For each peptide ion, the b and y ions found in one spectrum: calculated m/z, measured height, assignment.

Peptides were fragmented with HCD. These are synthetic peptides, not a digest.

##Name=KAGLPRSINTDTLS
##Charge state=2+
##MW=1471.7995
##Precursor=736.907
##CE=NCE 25
(200.139 0.046) (b2) | (219.134 0.067) (y2) | (370.245 0.113) (b4) | (519.806 0.043) (b10 2+) | (577.320 0.308) (b11 2+) | (627.844 0.714) (b12 2+) |
(684.386 1.000) (b13 2+) | (823.515 0.035) (b8) | (937.558 0.057) (b9) | (1038.605 0.016) (b10) | (1103.569 0.183) (y10) | (1153.632 0.097) (b11) |
(1254.680 0.066) (b12) | (1273.675 0.069) (y12) | (1344.712 0.051) (y13)

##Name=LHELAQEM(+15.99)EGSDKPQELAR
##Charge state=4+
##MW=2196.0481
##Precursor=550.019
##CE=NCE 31
(175.119 0.047) (y1) | (246.156 0.016) (y2) | (251.150 0.135) (b2) | (282.661 0.015) (b5 2+) | (346.690 0.015) (b6 2+) | (357.201 0.040) (y6 2+) |
(359.240 0.023) (y3) | (380.193 0.127) (b3) | (411.211 0.041) (b7 2+) | (421.248 0.035) (y7 2+) | (459.554 0.049) (y12 3+) | (478.762 0.058) (y8 2+) |
(484.729 0.023) (b8 2+) | (488.283 0.025) (y4) | (493.277 0.085) (b4) | (522.278 0.086) (y9 2+) | (550.788 1.000) (y10 2+) | (564.314 0.181) (b5) |
(615.310 0.332) (y11 2+) | (688.827 0.128) (y12 2+) | (692.373 0.144) (b6) | (713.394 0.244) (y6) | (753.349 0.048) (y13 2+) | (821.415 0.094) (b7) |
(968.451 0.018) (b8)

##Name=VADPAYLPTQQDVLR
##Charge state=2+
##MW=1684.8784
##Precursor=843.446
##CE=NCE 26
(171.113 0.022) (b2) | (175.119 0.015) (y1) | (286.140 0.056) (b3) | (288.203 0.013) (y2) | (383.193 0.019) (b4) | (387.271 0.017) (y3) |
(454.230 0.070) (b5) | (478.762 0.035) (y8 2+) | (502.298 0.012) (y4) | (535.304 0.026) (y9 2+) | (616.835 0.008) (y10 2+) | (617.293 0.186) (b6) |
(630.357 0.023) (y5) | (652.354 0.002) (y11 2+) | (700.880 0.295) (y12 2+) | (730.377 0.239) (b7) | (758.394 0.043) (y13 2+) | (793.912 0.002) (y14 2+) |
(827.430 0.002) (b8) | (859.463 0.022) (y7) | (956.516 1.000) (y8) | (1056.536 0.002) (b10) | (1069.600 0.290) (y9) | (1184.595 0.001) (b11) |
(1232.663 0.124) (y10) | (1303.700 0.031) (y11) | (1400.753 0.047) (y12) | (1515.780 0.008) (y13)

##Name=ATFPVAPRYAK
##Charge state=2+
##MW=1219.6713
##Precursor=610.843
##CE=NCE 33
(147.113 0.031) (y1) | (173.092 0.072) (b2) | (218.150 0.007) (y2) | (317.687 0.006) (y5 2+) | (320.160 0.005) (b3) | (353.206 0.015) (y6 2+) |
(381.213 0.010) (y3) | (402.740 0.015) (y7 2+) | (417.213 0.013) (b4) | (451.266 0.605) (y8 2+) | (516.282 0.006) (b5) | (524.801 0.123) (y9 2+) |
(537.314 0.010) (y4) | (575.324 0.007) (y10 2+) | (587.319 0.003) (b6) | (634.367 0.281) (y5) | (705.404 0.483) (y6) | (804.473 0.323) (y7) |
(840.473 0.005) (b8) | (901.525 1.000) (y8) | (1003.536 0.004) (b9) | (1048.594 0.081) (y9) | (1074.573 0.011) (b10) | (1149.641 0.004) (y10)

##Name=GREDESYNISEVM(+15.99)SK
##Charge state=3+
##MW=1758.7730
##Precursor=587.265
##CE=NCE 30
(147.113 0.016) (y1) | (214.130 0.012) (b2) | (234.145 0.067) (y2) | (348.665 0.013) (y6 2+) | (381.180 0.173) (y3) | (419.172 0.033) (b7 2+) |
(458.199 0.120) (b4) | (476.194 0.044) (b8 2+) | (480.249 0.224) (y4) | (532.736 0.080) (b9 2+) | (576.252 0.021) (b10 2+) | (587.242 0.194) (b5) |
(609.291 0.255) (y5) | (674.274 0.500) (b6) | (696.323 1.000) (y6) | (837.337 0.353) (b7) | (923.450 0.131) (y8) | (951.380 0.898) (b8) |
(1064.464 0.035) (b9)

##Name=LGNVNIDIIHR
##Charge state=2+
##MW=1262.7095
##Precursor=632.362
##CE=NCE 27
(171.113 0.046) (b2) | (175.119 0.145) (y1) | (285.156 0.462) (b3) | (312.178 0.234) (y2) | (384.224 0.160) (b4) | (425.262 0.214) (y3) |
(440.754 0.043) (y7 2+) | (490.288 0.083) (y8 2+) | (498.267 0.105) (b5) | (538.346 0.199) (y4) | (547.309 0.209) (y9 2+) | (575.820 0.232) (y10 2+) |
(611.351 0.105) (b6) | (653.373 0.701) (y5) | (726.378 0.052) (b7) | (766.457 0.345) (y6) | (839.462 0.040) (b8) | (880.500 1.000) (y7) |
(952.546 0.020) (b9) | (979.568 0.182) (y8) | (1089.605 0.063) (b10) | (1093.611 0.039) (y9) | (1150.633 0.035) (y10)

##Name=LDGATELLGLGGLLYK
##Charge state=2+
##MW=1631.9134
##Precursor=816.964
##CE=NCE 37
(147.113 0.278) (y1) | (229.118 0.546) (b2) | (286.140 0.919) (b3) | (310.176 0.653) (y2) | (357.177 0.103) (b4) | (423.260 0.423) (y3) |
(536.344 0.104) (y4) | (587.267 0.240) (b6) | (593.366 0.169) (y5) | (650.387 0.513) (y6) | (700.351 0.100) (b7) | (763.471 0.232) (y7) |
(820.493 1.000) (y8) | (933.577 0.521) (y9) | (1046.661 0.273) (y10) | (1175.703 0.175) (y11) | (1276.751 0.191) (y12)

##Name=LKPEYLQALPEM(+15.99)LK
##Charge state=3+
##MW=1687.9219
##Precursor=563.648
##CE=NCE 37
(147.113 0.062) (y1) | (242.186 0.103) (b2) | (260.197 0.054) (y2) | (316.176 0.006) (b5 2+) | (317.167 0.216) (y5 2+) | (339.239 0.004) (b3) |
(372.718 0.015) (b6 2+) | (373.709 0.008) (y6 2+) | (407.232 0.151) (y3) | (409.228 0.005) (y7 2+) | (436.747 0.025) (b7 2+) | (468.282 0.012) (b4) |
(536.275 0.095) (y4) | (633.328 1.000) (y5) | (744.429 0.071) (b6) | (746.412 0.090) (y6) | (788.426 0.014) (y13 2+) | (817.449 0.094) (y7) |
(872.488 0.057) (b7) | (943.525 0.116) (b8) | (945.507 0.018) (y8) | (1058.591 0.006) (y9) | (1221.655 0.005) (y10)

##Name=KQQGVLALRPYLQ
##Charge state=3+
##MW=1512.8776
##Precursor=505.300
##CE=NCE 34
(147.076 1.000) (y1) | (193.113 0.008) (b3 2+) | (221.624 0.016) (b4 2+) | (257.161 0.177) (b2) | (260.160 0.113) (y2) | (271.158 0.012) (b5 2+) |
(327.700 0.007) (b6 2+) | (385.219 0.058) (b3) | (442.241 0.137) (b4) | (497.811 0.218) (b9 2+) | (520.277 0.068) (y4) | (541.309 0.384) (b5) |
(546.338 0.051) (b10 2+) | (627.870 0.633) (b11 2+) | (654.393 0.133) (b6) | (676.378 0.133) (y5) | (684.411 0.268) (b12 2+) | (725.430 0.052) (b7) |
(789.462 0.190) (y6) | (838.515 0.016) (b8) | (860.499 0.241) (y7) | (973.583 0.062) (y8) | (994.616 0.016) (b9) | (1254.732 0.013) (b11)

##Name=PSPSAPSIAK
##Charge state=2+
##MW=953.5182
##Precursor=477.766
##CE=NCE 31
(147.113 0.133) (y1) | (185.092 0.391) (b2) | (218.150 0.046) (y2) | (385.724 1.000) (y8 2+) | (429.240 0.105) (y9 2+) | (440.214 0.016) (b5) |
(515.319 0.148) (y5) | (586.356 0.081) (y6) | (673.388 0.184) (y7) | (770.441 0.646) (y8) | (808.420 0.021) (b9) | (857.473 0.190) (y9)

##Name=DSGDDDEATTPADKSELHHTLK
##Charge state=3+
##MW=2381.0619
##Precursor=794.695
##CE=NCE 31
(147.113 0.272) (y1) | (203.066 0.797) (b2) | (260.088 0.187) (b3) | (260.197 0.121) (y2) | (361.245 0.232) (y3) | (375.115 0.371) (b4) |
(490.142 0.283) (b5) | (498.303 0.399) (y4) | (605.169 0.124) (b6) | (635.362 0.177) (y5) | (639.844 0.131) (y11 2+) | (688.370 1.000) (y12 2+) |
(738.894 0.409) (y13 2+) | (789.418 0.596) (y14 2+) | (824.936 0.683) (y15 2+) | (889.458 0.249) (y16 2+) | (946.971 0.211) (y17 2+) | (964.521 0.151) (y8) |
(1004.485 0.260) (y18 2+) | (1090.509 0.309) (y20 2+) | (1375.733 0.358) (y12)